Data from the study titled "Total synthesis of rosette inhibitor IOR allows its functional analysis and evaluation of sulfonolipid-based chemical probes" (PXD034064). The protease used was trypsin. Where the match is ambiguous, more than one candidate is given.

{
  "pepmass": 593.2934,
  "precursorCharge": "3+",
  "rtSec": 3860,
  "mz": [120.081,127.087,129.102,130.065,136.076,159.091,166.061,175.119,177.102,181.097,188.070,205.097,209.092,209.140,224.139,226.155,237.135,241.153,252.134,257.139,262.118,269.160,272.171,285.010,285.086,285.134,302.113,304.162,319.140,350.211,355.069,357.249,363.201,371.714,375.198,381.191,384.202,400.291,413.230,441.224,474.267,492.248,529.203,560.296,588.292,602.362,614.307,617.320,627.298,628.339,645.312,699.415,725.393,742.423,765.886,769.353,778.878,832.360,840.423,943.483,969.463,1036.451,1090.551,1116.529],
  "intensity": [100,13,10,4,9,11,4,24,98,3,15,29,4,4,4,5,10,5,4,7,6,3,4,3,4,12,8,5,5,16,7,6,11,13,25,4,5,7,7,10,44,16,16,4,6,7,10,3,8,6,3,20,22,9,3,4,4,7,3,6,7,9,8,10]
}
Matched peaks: no assignments
Ranking: unassigned